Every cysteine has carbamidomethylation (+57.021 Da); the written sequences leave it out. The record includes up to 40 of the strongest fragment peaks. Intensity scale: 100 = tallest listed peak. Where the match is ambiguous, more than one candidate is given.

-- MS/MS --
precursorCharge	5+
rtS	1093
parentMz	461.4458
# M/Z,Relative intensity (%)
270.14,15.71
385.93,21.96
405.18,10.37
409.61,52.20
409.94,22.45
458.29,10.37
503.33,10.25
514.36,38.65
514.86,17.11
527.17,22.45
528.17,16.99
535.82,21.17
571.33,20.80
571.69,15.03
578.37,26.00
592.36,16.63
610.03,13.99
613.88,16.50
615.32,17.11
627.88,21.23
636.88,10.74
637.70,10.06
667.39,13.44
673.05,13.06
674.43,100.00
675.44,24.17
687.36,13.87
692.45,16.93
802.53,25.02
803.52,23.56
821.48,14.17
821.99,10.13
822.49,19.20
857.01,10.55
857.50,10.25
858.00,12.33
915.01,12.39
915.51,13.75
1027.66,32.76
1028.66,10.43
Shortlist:
  ATDSTDAEEDKIPKKSSVRLL (99%)
Mods: none
Monoisotopic mass: 2302.2016 Da
Error: -3.9 ppm
Matched intensity: 42%
Protein: S-arrestin (SAG, P10523)
Location: 157-177
Identified fragments: y6 at 674.43, y9 2+ at 514.36, y9 at 1027.66, y7 at 802.53, y6 iso1 at 675.44, y10 2+ at 571.33, y12 2+ at 692.45, b3-H2O at 270.14, y14 2+ at 821.48, b13 2+ or b19 3+ at 687.36, y18 3+ at 673.05, y15 2+ at 857.01, y9 iso1 at 1028.66

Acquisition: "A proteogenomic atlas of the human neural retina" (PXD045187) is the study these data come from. Sampled organism(s): Homo sapiens. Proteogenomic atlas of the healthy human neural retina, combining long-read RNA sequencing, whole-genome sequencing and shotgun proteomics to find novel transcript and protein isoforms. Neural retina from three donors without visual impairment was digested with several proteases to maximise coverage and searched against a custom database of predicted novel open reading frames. The sample: material: neural retina; clinical group: healthy (no visual impairment). Cleavage enzyme: chymotrypsin. Data acquired on timsTOF Pro 2. Expect fragment mass errors of up to 0.5 m/z.